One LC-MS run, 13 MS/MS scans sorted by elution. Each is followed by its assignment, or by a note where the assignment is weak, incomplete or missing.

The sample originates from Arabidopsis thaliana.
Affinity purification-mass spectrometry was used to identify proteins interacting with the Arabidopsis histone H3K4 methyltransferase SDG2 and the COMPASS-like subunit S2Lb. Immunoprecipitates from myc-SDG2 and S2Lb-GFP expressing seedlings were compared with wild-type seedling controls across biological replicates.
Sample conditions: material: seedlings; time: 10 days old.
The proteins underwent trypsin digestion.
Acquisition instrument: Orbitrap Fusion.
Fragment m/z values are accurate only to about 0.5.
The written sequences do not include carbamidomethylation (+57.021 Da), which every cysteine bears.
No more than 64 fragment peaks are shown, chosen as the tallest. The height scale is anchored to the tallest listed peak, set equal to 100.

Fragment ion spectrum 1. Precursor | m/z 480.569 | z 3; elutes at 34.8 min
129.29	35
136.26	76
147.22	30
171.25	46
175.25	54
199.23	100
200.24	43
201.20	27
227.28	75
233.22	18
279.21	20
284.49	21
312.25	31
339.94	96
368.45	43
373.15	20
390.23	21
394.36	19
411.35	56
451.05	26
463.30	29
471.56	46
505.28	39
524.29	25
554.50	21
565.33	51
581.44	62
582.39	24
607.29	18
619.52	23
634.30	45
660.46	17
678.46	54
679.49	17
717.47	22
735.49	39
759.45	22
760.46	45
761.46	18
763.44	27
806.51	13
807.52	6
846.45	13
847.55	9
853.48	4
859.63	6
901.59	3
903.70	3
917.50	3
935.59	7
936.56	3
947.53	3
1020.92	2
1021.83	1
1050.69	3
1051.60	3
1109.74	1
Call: [+26.0157]-AEYDEAGPGIVHR
Certainty: 0.90
Fragment ions: 136.26 -> immonium Y | 175.25 -> y1 | 199.23 -> a2 | 227.28 -> b2 or y6(3+) | 312.25 -> y2 | 339.94 -> y6(2+) | 368.45 -> y7(2+) | 390.23 -> b3 | 394.36 -> y3-17 | 411.35 -> y3 | 505.28 -> b4 | 524.29 -> y4 | 581.44 -> y5 | 582.39 -> y5 isotope | 607.29 -> y11(2+) | 634.30 -> b5 | 678.46 -> y6 | 679.49 -> y6 isotope | 735.49 -> y7 | 806.51 -> y8 | 807.52 -> y8 isotope | 917.50 -> y9-18 | 935.59 -> y9 | 936.56 -> y9 isotope | 1050.69 -> y10 | 1051.60 -> y10 isotope

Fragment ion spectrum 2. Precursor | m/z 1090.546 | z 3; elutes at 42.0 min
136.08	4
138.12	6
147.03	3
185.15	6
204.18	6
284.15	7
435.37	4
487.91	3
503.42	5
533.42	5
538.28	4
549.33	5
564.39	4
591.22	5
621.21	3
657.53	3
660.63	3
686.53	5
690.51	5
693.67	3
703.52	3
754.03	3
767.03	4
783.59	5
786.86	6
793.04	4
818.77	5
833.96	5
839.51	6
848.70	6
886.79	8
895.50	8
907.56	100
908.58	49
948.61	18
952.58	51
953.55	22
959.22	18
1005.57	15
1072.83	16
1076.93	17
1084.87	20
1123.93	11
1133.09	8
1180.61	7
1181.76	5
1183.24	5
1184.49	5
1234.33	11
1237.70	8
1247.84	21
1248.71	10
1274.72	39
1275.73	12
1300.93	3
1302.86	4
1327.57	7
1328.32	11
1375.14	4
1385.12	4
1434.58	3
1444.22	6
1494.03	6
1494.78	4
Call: LAVTDDTSSDLPHSTHVLSSTVPLGHSETHK isolated at M+1
Certainty: 0.55
Fragment ions: 147.03 -> y1 | 185.15 -> b2 | 690.51 -> y13(2+) | 839.51 -> b16(2+) | 959.22 -> y18(2+) | 1005.57 -> y9 or b10 | 1123.93 -> y21-18(2+) or b22-18(2+) | 1237.70 -> b24(2+) | 1274.72 -> y12-18 | 1275.73 -> y12-18 isotope

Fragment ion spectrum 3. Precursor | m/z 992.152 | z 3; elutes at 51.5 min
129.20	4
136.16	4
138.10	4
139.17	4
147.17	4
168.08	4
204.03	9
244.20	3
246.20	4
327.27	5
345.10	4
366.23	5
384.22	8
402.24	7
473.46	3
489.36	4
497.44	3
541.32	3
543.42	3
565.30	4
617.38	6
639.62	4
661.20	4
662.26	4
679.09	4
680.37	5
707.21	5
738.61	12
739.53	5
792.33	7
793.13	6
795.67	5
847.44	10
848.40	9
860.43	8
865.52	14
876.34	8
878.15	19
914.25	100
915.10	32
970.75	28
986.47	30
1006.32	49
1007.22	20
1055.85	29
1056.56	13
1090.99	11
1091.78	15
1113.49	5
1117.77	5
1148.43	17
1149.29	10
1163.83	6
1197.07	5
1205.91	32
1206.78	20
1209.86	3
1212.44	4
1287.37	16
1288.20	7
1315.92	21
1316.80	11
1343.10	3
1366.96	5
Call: [+42.0106]-GGSTGYDNAVALPAGGRGDEEELVKENVK
Certainty: 0.75
Fragment ions: 136.16 -> immonium Y | 139.17 -> b2-18 | 147.17 -> y1 | 244.20 -> b3 | 246.20 -> y2 | 327.27 -> b4-18 | 345.10 -> b4 | 384.22 -> b5-18 | 402.24 -> b5 | 489.36 -> y4 | 565.30 -> b6 | 617.38 -> y5 | 680.37 -> b7 | 847.44 -> b9-18 | 865.52 -> b9 | 914.25 -> y17(2+) | 970.75 -> y18(2+) | 986.47 -> parent-18(3+) | 1006.32 -> y19(2+) | 1055.85 -> y20(2+) | 1090.99 -> y21(2+) | 1148.43 -> y22(2+) | 1205.91 -> y23(2+) | 1287.37 -> y24(2+) | 1315.92 -> y25(2+)

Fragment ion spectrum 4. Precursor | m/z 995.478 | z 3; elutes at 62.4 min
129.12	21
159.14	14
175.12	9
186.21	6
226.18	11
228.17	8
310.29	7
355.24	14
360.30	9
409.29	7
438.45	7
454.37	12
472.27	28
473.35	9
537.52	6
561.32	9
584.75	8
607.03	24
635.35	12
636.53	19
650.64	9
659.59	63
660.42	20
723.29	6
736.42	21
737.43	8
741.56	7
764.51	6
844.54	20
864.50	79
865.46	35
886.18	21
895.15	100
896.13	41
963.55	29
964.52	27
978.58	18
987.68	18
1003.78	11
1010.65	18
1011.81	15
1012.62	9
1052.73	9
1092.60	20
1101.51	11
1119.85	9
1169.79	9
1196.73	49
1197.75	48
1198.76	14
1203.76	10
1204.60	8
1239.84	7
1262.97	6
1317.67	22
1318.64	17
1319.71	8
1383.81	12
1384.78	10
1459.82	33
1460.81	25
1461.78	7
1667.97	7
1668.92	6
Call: KVPIVVSETGWPSN[+0.9840]GDPQEVGATCDNAR
Certainty: 0.85
Fragment ions: 159.14 -> immonium W | 175.12 -> y1 | 360.30 -> y3 | 438.45 -> b4 | 537.52 -> b5 | 635.35 -> y5 | 636.53 -> b6 | 659.59 -> y12(2+) | 736.42 -> y6 | 737.43 -> y6 isotope | 864.50 -> y8 | 865.46 -> y8 isotope | 886.18 -> y17-18(2+) | 895.15 -> y17(2+) | 963.55 -> y9 | 1010.65 -> b10 | 1092.60 -> y10 | 1196.73 -> b11 | 1317.67 -> y12 | 1318.64 -> y12 isotope | 1667.97 -> b16 | 1668.92 -> b16 isotope

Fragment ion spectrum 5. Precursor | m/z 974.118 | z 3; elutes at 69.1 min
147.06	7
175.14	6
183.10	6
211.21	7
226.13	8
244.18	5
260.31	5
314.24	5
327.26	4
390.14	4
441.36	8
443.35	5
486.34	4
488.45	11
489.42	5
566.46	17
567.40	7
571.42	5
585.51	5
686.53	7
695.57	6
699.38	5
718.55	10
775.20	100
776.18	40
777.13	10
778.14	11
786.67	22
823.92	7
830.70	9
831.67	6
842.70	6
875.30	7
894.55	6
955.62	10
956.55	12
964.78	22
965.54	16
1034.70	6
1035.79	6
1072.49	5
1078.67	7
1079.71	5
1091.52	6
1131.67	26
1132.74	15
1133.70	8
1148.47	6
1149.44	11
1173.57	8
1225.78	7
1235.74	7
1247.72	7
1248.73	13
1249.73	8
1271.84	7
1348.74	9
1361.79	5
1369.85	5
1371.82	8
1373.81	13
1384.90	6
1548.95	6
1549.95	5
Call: ALEEQYGGEEELPQTNPGFNNNPPFK isolated at M+1
Certainty: 0.60
Runners-up: ALEEQYGGEEELPQTN[+0.9840]PGFNNNPPFK (confidence 0.10); ALEEQYGGEEELPQTNPGFN[+0.9840]NNPPFK (confidence 0.05)
Fragment ions (best match): 147.06 -> y1 | 314.24 -> b3 | 443.35 -> b4 | 488.45 -> y4 | 566.46 -> y10(2+) | 571.42 -> b5 | 585.51 -> y5-17 | 699.38 -> y6-17 | 786.67 -> y14(2+) | 830.70 -> y7 | 831.67 -> y7 isotope | 1034.70 -> y9 | 1131.67 -> y10 | 1132.74 -> y10 isotope | 1235.74 -> b11 | 1348.74 -> b12

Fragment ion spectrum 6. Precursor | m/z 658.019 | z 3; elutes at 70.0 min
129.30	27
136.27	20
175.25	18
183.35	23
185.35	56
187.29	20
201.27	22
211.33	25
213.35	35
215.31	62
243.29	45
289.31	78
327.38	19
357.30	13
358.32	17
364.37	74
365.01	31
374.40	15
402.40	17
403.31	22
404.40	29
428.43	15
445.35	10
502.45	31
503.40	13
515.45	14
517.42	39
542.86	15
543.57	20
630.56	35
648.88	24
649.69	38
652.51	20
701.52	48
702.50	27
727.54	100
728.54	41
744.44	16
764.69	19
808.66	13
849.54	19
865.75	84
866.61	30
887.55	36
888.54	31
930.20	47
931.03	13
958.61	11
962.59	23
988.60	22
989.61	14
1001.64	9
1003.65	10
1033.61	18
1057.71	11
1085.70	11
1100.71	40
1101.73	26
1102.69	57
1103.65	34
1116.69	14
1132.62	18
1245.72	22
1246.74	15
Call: LEDSAEVKPYIPLLN[+0.9840]NR
Certainty: 0.85
Runners-up: LEDSAEVKPYIPLLNN[+0.9840]R (confidence 0.10)
Fragment ions (best match): 136.27 -> immonium Y | 175.25 -> y1 | 215.31 -> a2 | 243.29 -> b2 | 289.31 -> y2 | 358.32 -> b3 | 364.37 -> y6(2+) | 404.40 -> y3 | 445.35 -> b4 | 502.45 -> y8(2+) | 517.42 -> y4 | 630.56 -> y5 | 652.51 -> parent-18(3+) | 727.54 -> y6 | 744.44 -> b7 | 764.69 -> y13(2+) | 865.75 -> y15(2+) | 930.20 -> y16(2+) | 1003.65 -> y8 | 1100.71 -> y9 | 1101.73 -> y9 isotope | 1132.62 -> b10 | 1245.72 -> b11 | 1246.74 -> b11 isotope

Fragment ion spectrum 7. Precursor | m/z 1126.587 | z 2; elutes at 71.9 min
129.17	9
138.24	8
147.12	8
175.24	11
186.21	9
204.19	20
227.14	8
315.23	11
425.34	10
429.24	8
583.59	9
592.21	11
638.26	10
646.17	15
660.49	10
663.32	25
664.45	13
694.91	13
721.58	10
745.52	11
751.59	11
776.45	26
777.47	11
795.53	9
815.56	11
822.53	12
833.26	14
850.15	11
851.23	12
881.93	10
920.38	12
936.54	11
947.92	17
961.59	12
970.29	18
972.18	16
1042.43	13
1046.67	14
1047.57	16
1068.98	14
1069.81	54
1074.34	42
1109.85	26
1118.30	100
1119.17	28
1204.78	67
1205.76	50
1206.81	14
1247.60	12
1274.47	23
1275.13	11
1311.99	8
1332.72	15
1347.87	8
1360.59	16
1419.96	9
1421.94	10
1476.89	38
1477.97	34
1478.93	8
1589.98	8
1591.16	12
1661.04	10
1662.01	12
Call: N[+0.9840]AQNYAIGSKPLTAALNVYSR
Certainty: 0.55
Runners-up: NAQ[+0.9840]NYAIGSKPLTAALNVYSR (confidence 0.25); NAQN[+0.9840]YAIGSKPLTAALNVYSR (confidence 0.20)
Fragment ions (best match): 175.24 -> y1 | 315.23 -> b3 | 425.34 -> y3 | 429.24 -> b4 | 592.21 -> b5 | 638.26 -> y5 | 663.32 -> b6 | 664.45 -> b6 isotope | 751.59 -> y6 or b15(2+) | 776.45 -> b7 | 777.47 -> b7 isotope | 795.53 -> y15(2+) | 815.56 -> b8-18 | 822.53 -> y7 | 920.38 -> b9 | 1204.78 -> y11 | 1205.76 -> y11 isotope | 1332.72 -> y12 | 1419.96 -> y13 | 1476.89 -> y14 | 1477.97 -> y14 isotope | 1589.98 -> y15 | 1661.04 -> y16 | 1662.01 -> y16 isotope

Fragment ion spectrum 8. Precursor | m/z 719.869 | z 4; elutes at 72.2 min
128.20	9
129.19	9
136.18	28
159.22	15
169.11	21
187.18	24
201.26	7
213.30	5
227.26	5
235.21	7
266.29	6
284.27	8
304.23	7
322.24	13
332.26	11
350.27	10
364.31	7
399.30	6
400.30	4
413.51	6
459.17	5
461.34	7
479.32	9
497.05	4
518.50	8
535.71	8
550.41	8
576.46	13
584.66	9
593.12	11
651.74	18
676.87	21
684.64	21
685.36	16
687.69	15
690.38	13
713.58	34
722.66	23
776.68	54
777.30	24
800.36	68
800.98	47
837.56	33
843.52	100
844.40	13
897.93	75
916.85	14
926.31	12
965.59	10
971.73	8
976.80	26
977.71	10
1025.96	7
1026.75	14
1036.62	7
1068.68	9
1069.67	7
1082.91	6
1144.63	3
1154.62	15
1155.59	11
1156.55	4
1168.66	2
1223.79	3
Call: [+42.0106]-SGYEAYLVTHNLLISHAEAVEAYRK
Certainty: 0.75
Fragment ions: 136.18 -> immonium Y | 159.22 -> a2 | 187.18 -> b2 | 322.24 -> a3 | 332.26 -> b3-18 | 350.27 -> b3 | 461.34 -> b4-18 | 479.32 -> b4 | 550.41 -> b5 | 651.74 -> y17(3+) | 684.64 -> y18(3+) | 713.58 -> b6 | 776.68 -> y20(3+) | 837.56 -> y22-18(3+) | 843.52 -> y22(3+) | 897.93 -> y23(3+) | 916.85 -> y24(3+) | 926.31 -> y16(2+) | 965.59 -> y8 | 976.80 -> y17(2+) | 1026.75 -> b9 | 1036.62 -> y9 | 1082.91 -> y19(2+)

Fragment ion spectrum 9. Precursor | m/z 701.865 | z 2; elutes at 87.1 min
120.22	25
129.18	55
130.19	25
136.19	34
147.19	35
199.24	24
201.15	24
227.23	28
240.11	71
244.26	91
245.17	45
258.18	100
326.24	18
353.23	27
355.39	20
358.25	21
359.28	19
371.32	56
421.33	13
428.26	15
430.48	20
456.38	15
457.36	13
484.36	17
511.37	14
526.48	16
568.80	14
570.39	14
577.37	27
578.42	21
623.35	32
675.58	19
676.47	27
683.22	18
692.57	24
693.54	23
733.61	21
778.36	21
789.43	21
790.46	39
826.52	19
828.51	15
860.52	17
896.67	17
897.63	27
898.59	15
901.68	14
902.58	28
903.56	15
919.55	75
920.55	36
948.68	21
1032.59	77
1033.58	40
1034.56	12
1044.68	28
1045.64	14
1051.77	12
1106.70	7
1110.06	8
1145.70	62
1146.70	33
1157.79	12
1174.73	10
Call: [+42.0106]-SQLLENVFADPK
Certainty: 0.85
Fragment ions: 120.22 -> immonium F | 129.18 -> y1-18 | 147.19 -> y1 | 227.23 -> y2-17 | 240.11 -> b2-18 | 244.26 -> y2 | 258.18 -> b2 | 353.23 -> b3-18 | 359.28 -> y3 | 371.32 -> b3 | 456.38 -> a4 | 484.36 -> b4 | 577.37 -> y5 | 676.47 -> y6 | 790.46 -> y7 | 826.52 -> b7 | 919.55 -> y8 | 920.55 -> y8 isotope | 1032.59 -> y9 | 1033.58 -> y9 isotope | 1044.68 -> b9 | 1045.64 -> b9 isotope | 1145.70 -> y10 | 1146.70 -> y10 isotope

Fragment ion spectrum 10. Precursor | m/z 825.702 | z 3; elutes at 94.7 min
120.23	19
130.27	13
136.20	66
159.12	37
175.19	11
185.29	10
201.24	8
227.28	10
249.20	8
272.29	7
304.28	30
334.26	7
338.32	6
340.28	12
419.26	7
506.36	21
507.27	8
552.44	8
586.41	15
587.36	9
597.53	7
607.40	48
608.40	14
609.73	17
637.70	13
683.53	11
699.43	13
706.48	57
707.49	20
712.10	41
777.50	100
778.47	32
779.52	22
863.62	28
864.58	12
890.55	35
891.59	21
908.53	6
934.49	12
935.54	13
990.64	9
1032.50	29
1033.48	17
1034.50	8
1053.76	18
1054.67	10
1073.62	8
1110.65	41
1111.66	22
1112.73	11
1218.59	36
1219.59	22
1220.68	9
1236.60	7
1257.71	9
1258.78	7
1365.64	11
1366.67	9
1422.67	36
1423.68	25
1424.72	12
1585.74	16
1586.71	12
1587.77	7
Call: no reliable match

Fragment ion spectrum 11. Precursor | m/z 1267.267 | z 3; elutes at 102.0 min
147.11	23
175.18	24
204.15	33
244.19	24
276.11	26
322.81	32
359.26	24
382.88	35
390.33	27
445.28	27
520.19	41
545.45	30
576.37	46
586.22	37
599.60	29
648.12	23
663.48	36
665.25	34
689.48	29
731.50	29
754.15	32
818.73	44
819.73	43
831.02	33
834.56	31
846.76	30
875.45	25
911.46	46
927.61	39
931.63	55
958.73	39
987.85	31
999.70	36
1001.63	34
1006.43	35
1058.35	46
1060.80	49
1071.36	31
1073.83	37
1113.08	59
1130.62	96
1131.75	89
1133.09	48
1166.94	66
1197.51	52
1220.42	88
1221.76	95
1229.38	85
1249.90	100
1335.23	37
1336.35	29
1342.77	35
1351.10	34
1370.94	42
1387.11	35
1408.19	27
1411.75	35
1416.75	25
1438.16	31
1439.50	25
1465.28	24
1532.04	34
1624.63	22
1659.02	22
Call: LMNLGCATGHPSFVM[+15.9949]SCSFTNQVIAQLELWNEK isolated at M+1
Certainty: 0.50
Runners-up: LM[+15.9949]NLGCATGHPSFVMSCSFTNQVIAQLELWNEK isolated at M+1 (confidence 0.20); LMNLGCATGH[+15.9949]PSFVMSCSFTNQVIAQLELWNEK isolated at M+1 (confidence 0.15)
Fragment ions (best match): 147.11 -> y1 | 276.11 -> y2 | 359.26 -> b3 | 390.33 -> y3 | 576.37 -> y4 | 689.48 -> y5 or b6 | 818.73 -> y6 | 931.63 -> y7 | 1130.62 -> y9 | 1229.38 -> b22(2+) or y32(3+) | 1335.23 -> b24(2+) | 1342.77 -> y11 | 1370.94 -> b25(2+)

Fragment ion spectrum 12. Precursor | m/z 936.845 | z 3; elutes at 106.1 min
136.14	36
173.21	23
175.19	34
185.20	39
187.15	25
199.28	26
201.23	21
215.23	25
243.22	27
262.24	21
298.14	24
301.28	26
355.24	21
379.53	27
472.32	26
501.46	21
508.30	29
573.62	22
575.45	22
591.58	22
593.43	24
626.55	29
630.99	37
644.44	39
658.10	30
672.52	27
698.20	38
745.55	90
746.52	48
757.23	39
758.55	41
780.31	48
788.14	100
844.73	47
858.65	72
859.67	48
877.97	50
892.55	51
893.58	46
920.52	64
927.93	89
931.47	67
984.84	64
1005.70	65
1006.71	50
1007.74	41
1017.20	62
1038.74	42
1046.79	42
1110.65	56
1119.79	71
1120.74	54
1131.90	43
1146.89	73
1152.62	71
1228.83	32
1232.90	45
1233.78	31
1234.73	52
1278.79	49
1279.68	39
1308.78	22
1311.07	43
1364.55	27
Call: FPRPLQYSSSDPSLLNFITATAILR isolated at M+1
Certainty: 0.90
Fragment ions: 136.14 -> immonium Y | 175.19 -> y1 | 201.23 -> b3(2+) or y3(2+) | 472.32 -> y4 | 573.62 -> y5 | 593.43 -> b5-18 | 626.55 -> y6-18 | 644.44 -> y6 | 745.55 -> y7 | 746.52 -> y7 isotope | 858.65 -> y8 | 859.67 -> y8 isotope | 1005.70 -> y9 | 1006.71 -> y9 isotope | 1119.79 -> y10 | 1120.74 -> y10 isotope | 1232.90 -> y11 | 1233.78 -> y11 isotope | 1278.79 -> b11 | 1279.68 -> b11 isotope

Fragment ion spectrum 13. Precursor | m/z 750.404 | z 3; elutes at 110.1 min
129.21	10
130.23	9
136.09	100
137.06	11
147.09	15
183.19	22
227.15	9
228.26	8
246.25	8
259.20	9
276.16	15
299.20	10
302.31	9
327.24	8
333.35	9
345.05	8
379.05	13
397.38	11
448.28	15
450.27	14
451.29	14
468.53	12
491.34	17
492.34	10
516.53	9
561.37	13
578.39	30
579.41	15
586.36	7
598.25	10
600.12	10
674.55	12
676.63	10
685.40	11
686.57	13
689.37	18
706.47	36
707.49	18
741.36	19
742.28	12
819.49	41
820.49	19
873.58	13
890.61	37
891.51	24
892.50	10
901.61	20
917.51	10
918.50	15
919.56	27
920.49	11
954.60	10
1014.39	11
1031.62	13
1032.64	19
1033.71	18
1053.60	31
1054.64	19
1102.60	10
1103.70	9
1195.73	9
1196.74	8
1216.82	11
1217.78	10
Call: ATFQIISSALYYALQSGTSVK isolated at M+1
Certainty: 0.99
Fragment ions: 129.21 -> y1-18 | 136.09 -> immonium Y | 147.09 -> y1 | 246.25 -> y2 | 333.35 -> y3 | 448.28 -> b4 | 491.34 -> y5 | 561.37 -> b5 | 578.39 -> y6 | 579.41 -> y6 isotope | 674.55 -> b6 | 689.37 -> y7-17 | 706.47 -> y7 | 707.49 -> y7 isotope | 819.49 -> y8 | 820.49 -> y8 isotope | 890.61 -> y9 | 891.51 -> y9 isotope | 919.56 -> b9 | 920.49 -> b9 isotope | 1032.64 -> b10 | 1053.60 -> y10 | 1054.64 -> y10 isotope | 1195.73 -> b11 | 1196.74 -> b11 isotope | 1216.82 -> y11 | 1217.78 -> y11 isotope